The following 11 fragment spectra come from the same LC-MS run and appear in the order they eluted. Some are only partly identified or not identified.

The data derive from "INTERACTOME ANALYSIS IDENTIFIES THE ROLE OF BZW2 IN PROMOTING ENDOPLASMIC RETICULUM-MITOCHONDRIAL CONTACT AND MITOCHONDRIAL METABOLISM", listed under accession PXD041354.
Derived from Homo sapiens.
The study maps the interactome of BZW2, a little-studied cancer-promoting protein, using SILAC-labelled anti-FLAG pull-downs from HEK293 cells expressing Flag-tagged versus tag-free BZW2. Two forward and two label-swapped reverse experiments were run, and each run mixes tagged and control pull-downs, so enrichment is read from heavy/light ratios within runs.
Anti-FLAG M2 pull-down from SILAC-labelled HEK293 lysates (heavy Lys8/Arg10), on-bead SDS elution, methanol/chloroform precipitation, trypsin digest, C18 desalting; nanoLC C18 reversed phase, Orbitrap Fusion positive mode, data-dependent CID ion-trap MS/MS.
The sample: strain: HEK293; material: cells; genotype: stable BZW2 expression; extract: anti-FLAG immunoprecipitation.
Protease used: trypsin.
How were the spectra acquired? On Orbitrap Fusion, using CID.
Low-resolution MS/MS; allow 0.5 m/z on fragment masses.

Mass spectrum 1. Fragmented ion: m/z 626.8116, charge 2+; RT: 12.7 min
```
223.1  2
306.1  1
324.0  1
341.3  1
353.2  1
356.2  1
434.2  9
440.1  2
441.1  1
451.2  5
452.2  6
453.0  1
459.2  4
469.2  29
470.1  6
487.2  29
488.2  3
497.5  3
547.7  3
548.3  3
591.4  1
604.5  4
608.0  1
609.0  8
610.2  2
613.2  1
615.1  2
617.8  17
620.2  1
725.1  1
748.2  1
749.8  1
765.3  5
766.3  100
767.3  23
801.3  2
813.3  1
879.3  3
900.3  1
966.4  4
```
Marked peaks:
440.1,y4
459.2,a5
469.2,b5-H2O
487.2,b5
488.2,b5 M+1
547.7,y10^2+
617.8,parent-H2O^2+
766.3,y7
767.3,y7 M+1
879.3,y8
900.3,b9
966.4,y9
Best hit: GTQSIPNDSPAR[+10.0083] - 99%

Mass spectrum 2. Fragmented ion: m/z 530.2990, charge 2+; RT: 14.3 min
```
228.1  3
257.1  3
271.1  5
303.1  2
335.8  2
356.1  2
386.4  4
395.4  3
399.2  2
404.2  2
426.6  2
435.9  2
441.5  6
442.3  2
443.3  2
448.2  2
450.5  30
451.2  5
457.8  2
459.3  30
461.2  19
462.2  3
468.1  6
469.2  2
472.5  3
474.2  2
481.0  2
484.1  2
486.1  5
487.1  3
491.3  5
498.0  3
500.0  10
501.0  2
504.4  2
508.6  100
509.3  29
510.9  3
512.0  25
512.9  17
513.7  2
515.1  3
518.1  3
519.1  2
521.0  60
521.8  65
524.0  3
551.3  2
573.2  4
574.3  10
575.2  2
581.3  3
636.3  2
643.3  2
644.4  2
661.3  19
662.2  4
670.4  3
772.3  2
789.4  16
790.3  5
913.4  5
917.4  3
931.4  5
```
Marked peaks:
271.1,b2
303.1,y2
399.2,b3
404.2,y3
459.3,y8^2+
461.2,y4
462.2,y4 M+1
468.1,b4-H2O
486.1,b4
521.0,parent-H2O^2+
574.3,y5
575.2,y5 M+1
581.3,b5-H2O
643.3,y6-H2O
661.3,y6
662.2,y6 M+1
789.4,y7
790.3,y7 M+1
913.4,b8
917.4,y8
Best hit: [+43.0058]-VQQSLGTRK - 90%

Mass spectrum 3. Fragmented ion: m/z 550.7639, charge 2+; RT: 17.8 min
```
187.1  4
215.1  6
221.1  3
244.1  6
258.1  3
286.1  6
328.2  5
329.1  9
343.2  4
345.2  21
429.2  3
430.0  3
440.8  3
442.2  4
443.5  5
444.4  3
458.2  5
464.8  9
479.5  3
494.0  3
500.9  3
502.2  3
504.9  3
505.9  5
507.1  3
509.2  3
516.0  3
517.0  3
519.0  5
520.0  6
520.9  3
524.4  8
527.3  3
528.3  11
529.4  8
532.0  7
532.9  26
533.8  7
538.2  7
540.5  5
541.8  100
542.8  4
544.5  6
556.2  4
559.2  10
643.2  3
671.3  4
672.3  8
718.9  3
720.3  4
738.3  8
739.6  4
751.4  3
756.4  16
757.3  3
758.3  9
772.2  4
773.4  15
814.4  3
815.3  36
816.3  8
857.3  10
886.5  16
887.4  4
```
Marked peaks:
258.1,a3
286.1,b3
329.1,y3
343.2,b4
442.2,y4
464.8,y9^2+
538.2,y5-H2O
541.8,parent-H2O^2+
556.2,y5
671.3,y6
758.3,y7
772.2,b8
815.3,y8
816.3,y8 M+1
Best hit: DGLGSDNIGSR[+10.0083] - 99%

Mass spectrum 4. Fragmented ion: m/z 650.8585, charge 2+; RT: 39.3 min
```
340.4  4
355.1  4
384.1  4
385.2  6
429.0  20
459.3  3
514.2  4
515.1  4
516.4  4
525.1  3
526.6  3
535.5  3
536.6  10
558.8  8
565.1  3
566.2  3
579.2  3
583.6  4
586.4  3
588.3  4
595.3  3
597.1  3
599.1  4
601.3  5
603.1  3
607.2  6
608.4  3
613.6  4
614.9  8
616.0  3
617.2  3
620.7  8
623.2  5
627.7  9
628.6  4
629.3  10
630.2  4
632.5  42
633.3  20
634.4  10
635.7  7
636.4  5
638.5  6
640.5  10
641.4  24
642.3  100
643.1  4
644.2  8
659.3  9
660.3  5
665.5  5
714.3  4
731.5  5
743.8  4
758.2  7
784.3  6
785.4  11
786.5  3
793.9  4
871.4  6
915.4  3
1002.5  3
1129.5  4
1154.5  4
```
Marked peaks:
459.3,y4
515.1,a4
525.1,b4-H2O
588.3,y5
641.4,y6-H2O
659.3,y6
660.3,y6 M+1
758.2,y7
871.4,y8
1129.5,y10
1154.5,b10
Best hit: [+43.0058]-KEELVAEQALK - 80%; or [+43.0058]-KEELVAEQAIK - 5%

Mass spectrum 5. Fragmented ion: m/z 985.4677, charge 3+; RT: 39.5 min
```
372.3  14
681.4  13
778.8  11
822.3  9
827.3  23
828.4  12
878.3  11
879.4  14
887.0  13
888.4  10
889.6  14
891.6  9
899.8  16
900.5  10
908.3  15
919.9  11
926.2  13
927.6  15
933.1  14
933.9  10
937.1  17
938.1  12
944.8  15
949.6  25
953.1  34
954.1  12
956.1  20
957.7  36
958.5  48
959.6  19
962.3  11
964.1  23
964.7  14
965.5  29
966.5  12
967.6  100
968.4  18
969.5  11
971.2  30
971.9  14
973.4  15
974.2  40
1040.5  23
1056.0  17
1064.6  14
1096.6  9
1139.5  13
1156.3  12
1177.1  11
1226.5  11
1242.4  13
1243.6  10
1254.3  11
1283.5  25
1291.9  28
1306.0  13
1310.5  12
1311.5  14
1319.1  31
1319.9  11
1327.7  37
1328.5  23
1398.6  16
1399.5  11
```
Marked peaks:
372.3,y4
778.8,b13^2+
822.3,b14^2+
827.3,y8
828.4,y8 M+1
957.7,b17^2+
1040.5,y10
1139.5,y11
1156.3,b9
1242.4,b22^2+
1291.9,b23^2+
1311.5,y13
1319.1,b24-NH3^2+ or b24-H2O^2+
1327.7,b24^2+
1398.6,y14
1399.5,y14 M+1
Best hit: [+43.0058]-NHKEEM[+15.9949]SQLTGQNSGDVNVEINVAPGK - 80%

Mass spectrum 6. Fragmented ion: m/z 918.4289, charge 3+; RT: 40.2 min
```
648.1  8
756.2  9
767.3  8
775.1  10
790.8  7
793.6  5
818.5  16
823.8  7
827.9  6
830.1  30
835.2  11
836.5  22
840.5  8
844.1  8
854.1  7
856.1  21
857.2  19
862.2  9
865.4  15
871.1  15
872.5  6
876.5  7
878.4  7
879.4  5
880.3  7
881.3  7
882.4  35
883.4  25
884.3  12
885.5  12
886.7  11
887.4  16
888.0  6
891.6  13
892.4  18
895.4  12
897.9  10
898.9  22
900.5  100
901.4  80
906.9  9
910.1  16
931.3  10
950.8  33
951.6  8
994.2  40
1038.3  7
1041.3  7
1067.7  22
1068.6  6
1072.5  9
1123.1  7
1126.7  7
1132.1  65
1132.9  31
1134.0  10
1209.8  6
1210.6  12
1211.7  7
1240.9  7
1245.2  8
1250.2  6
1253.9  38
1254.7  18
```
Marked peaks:
767.3,b7
827.9,y16^2+
844.1,b17-H2O^2+
950.8,y19^2+
994.2,y20^2+
1067.7,y21^2+
1132.1,y22^2+
1210.6,y24^2+
1253.9,y25^2+
Best hit: SC[+57.0215]SGVEFSTSGSSNTDTGK[+8.0142]VTGTLETK[+8.0142] - 75%

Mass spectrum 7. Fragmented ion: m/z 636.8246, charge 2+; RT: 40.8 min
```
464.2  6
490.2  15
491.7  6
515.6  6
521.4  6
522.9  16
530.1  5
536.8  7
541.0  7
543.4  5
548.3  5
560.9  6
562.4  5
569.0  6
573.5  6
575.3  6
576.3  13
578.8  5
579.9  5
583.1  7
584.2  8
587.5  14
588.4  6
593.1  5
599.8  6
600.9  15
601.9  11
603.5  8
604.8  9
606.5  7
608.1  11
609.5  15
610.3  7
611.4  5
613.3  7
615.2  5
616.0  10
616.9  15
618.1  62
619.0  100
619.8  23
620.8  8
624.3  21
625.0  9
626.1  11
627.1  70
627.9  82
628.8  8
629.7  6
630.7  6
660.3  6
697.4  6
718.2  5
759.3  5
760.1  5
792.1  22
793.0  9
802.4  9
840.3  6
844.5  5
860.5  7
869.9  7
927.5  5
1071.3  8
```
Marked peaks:
576.3,y4
584.2,b5
627.9,parent-H2O^2+
697.4,b6
802.4,y6
844.5,b7
Best hit: ELEVLLM[+15.9949]C[+57.0215]NK[+8.0142] - 25%; or NGKEFKQEHR - 5%

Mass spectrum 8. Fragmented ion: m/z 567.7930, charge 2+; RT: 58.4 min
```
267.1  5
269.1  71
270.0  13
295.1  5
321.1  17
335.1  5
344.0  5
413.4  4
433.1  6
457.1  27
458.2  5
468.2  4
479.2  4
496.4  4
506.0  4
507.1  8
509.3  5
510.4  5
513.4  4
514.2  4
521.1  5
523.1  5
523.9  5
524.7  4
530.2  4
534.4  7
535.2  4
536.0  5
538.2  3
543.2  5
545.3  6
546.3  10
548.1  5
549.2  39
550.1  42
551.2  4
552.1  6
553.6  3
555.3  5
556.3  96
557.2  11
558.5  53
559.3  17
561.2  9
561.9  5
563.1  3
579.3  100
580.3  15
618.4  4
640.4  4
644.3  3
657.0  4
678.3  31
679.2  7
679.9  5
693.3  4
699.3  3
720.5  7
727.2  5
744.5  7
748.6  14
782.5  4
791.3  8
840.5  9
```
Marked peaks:
335.1,y3
344.0,b3
457.1,b4
458.2,b4 M+1
538.2,b5-H2O
556.3,b5
557.2,b5 M+1
558.5,parent-H2O^2+
561.2,y5-H2O
579.3,y5
580.3,y5 M+1
678.3,y6
679.2,y6 M+1
791.3,y7
Best hit: [+43.0058]-GDQLVPFSTK - 35%

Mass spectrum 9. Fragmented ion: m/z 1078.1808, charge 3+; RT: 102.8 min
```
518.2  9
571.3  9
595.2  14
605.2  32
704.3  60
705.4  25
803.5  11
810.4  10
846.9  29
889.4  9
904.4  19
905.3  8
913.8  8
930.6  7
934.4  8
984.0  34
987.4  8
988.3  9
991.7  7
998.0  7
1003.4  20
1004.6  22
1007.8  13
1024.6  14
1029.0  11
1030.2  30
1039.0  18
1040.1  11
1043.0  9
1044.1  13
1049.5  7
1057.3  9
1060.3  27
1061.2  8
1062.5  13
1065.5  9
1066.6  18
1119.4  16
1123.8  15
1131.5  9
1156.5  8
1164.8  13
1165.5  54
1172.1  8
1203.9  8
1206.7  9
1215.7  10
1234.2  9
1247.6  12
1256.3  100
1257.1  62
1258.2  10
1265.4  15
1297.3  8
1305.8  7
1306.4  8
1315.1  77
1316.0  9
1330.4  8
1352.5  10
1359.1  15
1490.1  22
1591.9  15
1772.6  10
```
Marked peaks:
518.2,y4
595.2,b6
605.2,y5
704.3,y6
705.4,y6 M+1
904.4,y8
905.3,y8 M+1
934.4,y16^2+
998.0,y17^2+
1003.4,y9
1007.8,b17^2+
1131.5,y10
1165.5,b20^2+
1206.7,b21-H2O^2+
1215.7,b21^2+
1256.3,b22-H2O^2+
1305.8,b23-H2O^2+
1315.1,b23^2+
Best hit: NPNAVVTLENWQFEEWGSQVTVVSSDMR[+10.0083] - 90%

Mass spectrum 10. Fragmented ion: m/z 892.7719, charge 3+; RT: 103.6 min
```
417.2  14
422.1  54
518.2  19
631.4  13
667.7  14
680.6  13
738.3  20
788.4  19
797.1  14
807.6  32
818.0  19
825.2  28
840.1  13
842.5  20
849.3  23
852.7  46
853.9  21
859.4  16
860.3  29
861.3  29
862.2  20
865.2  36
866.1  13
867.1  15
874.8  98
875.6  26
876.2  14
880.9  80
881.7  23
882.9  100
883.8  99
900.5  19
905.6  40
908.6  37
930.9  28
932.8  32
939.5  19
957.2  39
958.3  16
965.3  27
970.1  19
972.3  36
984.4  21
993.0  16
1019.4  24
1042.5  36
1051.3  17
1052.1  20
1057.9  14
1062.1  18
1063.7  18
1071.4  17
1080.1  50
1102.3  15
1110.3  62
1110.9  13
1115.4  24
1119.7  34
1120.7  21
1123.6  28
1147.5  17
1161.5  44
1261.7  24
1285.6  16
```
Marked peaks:
518.2,y4
738.3,y6
788.4,b15^2+
825.2,y7
852.7,b16^2+
970.1,b18^2+
972.3,y8
1042.5,b19-H2O^2+
1080.1,b20^2+
1147.5,b11
1161.5,b21^2+
1261.7,b23^2+
Best hit: IGWSLTTSGMLLGEEEFSYGYSLK[+8.0142] - 90%

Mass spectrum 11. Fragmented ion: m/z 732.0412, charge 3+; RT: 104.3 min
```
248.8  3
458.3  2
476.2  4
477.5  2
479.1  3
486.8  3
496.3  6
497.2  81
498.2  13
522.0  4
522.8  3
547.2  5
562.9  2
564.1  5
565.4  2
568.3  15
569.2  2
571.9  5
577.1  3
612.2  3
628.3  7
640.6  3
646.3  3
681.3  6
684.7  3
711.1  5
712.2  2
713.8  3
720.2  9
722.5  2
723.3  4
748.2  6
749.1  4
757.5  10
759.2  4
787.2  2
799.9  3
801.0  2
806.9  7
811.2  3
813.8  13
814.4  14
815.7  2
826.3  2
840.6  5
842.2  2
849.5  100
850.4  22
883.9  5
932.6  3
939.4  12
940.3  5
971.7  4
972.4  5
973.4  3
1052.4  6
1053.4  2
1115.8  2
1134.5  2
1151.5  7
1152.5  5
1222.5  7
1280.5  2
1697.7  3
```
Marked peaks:
479.1,y5-H2O
486.8,y10^2+
497.2,y5
498.2,y5 M+1
564.1,b5
568.3,y6
569.2,y6 M+1
571.9,y12^2+
628.3,y13^2+
681.3,y7
684.7,y14^2+
711.1,b6
712.2,b6 M+1
748.2,b14-H2O^2+
757.5,b14^2+
806.9,y16-H2O^2+
813.8,b15^2+
826.3,b7
849.5,b16^2+
939.4,b8
940.3,b8 M+1
972.4,y10
973.4,y10 M+1
1052.4,b9
1053.4,b9 M+1
1151.5,b10
1152.5,b10 M+1
1222.5,b11
1697.7,b16
Best hit: YADTLFDILVAGSM[+15.9949]LAPGGTR[+10.0083] - 99%